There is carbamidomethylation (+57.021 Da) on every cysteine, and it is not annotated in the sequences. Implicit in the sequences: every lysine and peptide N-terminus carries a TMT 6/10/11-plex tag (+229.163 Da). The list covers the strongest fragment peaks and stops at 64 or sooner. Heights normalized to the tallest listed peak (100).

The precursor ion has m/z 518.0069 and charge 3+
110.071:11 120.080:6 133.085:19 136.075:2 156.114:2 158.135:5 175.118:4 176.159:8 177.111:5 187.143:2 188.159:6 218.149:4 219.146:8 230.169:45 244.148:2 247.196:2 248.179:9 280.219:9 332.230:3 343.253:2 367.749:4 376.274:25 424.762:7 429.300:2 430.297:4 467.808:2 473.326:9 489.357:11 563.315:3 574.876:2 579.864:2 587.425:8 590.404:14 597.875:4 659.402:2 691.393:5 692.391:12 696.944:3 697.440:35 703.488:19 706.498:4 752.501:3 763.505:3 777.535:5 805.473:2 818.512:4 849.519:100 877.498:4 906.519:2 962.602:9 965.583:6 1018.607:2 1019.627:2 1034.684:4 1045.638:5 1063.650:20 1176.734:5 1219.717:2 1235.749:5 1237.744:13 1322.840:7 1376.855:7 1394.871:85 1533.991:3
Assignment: KFDITIK
Match confidence: firm, 99%
Mods: only the fixed ones
Precursor error: -1.0 ppm
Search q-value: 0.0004
Source protein: Ig-like domain-containing protein (NEMVEDRAFT_v1g80686, A7RGL8)
Organism: Nematostella vectensis
Order taken from the database: none
Peak annotations:
F immonium	120.080
tag ion	230.169
b2^2	367.749
y1	376.274
y2	489.357
b6-18^2	579.864
b1	587.425
y3	590.404
y4	703.488
a2	706.498
y5	818.512
b3	849.519
b4	962.602
y6	965.583
b5-18	1045.638
b5	1063.650
b6	1176.734

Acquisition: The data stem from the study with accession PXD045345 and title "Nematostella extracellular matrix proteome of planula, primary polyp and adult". The biological source of the sample is Nematostella vectensis. Experimental condition: material: decellularized mesoglea (extracellular matrix). The protease used was trypsin. The instrument was Q Exactive.